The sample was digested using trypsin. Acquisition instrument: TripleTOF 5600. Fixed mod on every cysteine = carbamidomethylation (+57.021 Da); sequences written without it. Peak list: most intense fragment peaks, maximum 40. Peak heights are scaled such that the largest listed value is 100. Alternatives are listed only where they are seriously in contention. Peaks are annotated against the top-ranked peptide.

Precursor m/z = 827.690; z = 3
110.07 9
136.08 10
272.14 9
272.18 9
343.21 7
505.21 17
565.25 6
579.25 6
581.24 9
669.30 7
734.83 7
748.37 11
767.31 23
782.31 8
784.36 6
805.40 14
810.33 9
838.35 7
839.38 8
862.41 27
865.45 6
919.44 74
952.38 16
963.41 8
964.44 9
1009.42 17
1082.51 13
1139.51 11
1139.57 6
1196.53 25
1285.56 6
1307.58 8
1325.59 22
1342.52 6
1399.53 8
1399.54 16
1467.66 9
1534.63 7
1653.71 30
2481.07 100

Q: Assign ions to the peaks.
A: 110.07 -> immonium H, 272.14 -> b2, 343.21 -> y3, 505.21 -> b10²⁺, 581.24 -> b5, 748.37 -> y8, 767.31 -> b7, 805.40 -> y9, 810.33 -> b16²⁺, 838.35 -> b8, 862.41 -> y10, 919.44 -> y11, 952.38 -> b9, 1009.42 -> b10, 1082.51 -> y12, 1139.51 -> y13, 1196.53 -> y14, 1307.58 -> y15-H2O, 1325.59 -> y15, 1342.52 -> b13, 1399.54 -> b14

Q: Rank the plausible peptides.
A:
1. RDHGDADANGFEGGYGGGGGGYAAPR: 99%